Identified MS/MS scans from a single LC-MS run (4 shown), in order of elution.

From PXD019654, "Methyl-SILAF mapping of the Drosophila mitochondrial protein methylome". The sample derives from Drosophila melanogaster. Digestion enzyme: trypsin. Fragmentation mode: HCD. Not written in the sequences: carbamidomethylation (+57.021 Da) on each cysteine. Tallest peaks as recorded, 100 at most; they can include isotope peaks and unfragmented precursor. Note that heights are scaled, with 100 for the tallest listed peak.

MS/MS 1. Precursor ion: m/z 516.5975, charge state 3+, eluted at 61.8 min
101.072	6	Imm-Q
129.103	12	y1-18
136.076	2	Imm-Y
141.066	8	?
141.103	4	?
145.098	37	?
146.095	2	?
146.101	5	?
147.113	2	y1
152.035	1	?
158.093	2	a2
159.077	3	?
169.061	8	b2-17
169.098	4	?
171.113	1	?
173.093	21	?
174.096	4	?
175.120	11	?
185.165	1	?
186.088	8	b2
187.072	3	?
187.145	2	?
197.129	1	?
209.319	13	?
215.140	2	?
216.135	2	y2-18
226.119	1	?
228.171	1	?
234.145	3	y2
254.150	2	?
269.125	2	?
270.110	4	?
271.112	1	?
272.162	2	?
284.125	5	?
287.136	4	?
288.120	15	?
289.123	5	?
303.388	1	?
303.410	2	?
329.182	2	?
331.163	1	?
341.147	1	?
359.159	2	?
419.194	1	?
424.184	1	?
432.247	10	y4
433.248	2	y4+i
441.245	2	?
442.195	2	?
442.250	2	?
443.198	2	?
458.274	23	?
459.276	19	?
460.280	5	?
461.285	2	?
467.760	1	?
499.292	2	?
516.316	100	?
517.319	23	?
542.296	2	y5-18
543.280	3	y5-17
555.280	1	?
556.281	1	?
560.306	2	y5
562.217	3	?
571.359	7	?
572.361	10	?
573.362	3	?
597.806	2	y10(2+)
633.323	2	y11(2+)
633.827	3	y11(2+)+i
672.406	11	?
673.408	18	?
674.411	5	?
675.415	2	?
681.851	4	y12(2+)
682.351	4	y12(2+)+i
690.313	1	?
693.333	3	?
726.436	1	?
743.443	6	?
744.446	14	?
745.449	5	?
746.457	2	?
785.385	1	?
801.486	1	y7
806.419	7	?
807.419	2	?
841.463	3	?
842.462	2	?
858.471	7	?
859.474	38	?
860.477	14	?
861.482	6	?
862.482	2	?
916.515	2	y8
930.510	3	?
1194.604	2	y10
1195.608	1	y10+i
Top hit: ANPADYDKIQPTSK, 0.90
Precursor mass error: +5.1 ppm | Matched intensity: 13% | Measured neutral mass: 1546.771 Da

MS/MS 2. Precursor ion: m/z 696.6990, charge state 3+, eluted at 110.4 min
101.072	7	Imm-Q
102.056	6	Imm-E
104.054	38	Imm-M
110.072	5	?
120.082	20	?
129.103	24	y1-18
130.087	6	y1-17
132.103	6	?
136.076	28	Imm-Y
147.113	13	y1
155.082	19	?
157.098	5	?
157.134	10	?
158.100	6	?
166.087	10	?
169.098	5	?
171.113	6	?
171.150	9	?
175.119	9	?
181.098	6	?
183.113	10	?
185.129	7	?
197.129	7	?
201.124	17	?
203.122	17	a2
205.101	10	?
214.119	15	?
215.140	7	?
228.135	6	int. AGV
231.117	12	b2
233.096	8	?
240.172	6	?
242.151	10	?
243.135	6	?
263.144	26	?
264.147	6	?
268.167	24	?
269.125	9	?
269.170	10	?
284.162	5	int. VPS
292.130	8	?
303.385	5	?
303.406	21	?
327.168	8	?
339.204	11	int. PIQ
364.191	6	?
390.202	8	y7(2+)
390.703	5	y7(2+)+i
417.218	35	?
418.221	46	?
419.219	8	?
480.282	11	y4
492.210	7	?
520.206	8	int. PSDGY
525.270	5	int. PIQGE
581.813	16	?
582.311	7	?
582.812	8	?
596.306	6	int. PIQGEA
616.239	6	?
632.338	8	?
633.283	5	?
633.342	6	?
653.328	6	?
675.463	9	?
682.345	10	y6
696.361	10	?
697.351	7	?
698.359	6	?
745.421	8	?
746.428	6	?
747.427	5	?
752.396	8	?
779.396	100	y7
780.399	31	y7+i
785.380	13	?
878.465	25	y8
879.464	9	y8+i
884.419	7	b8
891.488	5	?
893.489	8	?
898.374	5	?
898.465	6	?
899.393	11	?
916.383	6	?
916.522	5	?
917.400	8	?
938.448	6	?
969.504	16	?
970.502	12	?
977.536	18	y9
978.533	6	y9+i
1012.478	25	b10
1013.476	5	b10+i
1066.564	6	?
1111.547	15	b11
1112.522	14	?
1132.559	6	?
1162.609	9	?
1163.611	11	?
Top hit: MVEPIQGEAGVVVPSDGYLK, 0.99
Precursor mass error: +6.8 ppm | Matched intensity: 40% | Measured neutral mass: 2087.075 Da

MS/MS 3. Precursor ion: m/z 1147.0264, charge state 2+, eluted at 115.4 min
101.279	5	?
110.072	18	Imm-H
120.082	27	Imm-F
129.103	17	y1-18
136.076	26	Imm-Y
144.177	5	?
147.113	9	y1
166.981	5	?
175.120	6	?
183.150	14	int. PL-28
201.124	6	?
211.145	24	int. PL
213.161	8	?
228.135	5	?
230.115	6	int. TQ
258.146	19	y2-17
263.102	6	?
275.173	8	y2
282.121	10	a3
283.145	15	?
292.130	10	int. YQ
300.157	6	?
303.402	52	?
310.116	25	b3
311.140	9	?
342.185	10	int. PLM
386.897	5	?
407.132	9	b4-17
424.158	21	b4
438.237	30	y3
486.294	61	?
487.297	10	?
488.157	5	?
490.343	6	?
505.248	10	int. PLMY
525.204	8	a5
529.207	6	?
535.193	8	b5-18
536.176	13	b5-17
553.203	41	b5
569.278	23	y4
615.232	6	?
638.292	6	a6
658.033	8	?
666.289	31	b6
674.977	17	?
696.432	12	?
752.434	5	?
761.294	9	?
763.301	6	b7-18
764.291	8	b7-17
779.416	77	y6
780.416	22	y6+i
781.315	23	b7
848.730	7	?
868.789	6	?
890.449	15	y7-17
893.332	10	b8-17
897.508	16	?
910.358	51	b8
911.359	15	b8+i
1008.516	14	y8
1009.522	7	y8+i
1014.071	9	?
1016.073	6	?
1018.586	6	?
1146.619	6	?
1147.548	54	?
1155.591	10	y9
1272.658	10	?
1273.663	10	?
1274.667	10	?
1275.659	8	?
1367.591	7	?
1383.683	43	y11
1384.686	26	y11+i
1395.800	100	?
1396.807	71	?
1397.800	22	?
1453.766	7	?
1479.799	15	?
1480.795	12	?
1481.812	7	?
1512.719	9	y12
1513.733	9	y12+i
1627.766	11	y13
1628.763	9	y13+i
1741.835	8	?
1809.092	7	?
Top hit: N(+0.98)GHNEIDEPMFTQPLMYQK, 0.90
Precursor mass error: +8.3 ppm | Matched intensity: 54% | Measured neutral mass: 2292.038 Da

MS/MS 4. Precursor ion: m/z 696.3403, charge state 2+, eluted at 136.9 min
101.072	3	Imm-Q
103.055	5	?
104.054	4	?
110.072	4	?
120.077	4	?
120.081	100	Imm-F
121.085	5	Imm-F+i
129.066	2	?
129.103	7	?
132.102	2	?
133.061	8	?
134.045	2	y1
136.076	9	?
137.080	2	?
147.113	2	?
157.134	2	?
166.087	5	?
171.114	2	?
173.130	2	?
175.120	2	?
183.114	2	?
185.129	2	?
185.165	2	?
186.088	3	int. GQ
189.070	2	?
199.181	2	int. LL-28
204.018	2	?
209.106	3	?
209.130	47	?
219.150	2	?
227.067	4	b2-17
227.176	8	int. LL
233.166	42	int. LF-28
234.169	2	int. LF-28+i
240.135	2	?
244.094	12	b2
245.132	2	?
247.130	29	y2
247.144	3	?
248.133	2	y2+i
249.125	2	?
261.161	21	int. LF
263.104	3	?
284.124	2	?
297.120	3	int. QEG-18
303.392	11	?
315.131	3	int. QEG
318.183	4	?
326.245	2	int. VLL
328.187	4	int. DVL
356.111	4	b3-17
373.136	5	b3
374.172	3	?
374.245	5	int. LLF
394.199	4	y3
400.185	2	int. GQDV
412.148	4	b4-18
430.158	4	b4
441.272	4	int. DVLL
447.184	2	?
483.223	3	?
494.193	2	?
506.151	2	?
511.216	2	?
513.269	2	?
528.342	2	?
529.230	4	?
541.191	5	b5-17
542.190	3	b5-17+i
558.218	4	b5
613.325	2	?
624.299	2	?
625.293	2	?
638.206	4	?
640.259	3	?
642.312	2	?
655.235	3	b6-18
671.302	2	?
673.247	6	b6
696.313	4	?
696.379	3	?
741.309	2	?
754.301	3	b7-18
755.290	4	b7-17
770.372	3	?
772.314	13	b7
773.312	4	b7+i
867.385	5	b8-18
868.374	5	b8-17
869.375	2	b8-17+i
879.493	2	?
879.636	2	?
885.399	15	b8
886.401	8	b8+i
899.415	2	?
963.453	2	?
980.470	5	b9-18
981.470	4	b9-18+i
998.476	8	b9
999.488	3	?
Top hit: DQEGQDVLLFID, 0.99
Precursor mass error: +3.2 ppm | Matched intensity: 63% | Measured neutral mass: 1390.666 Da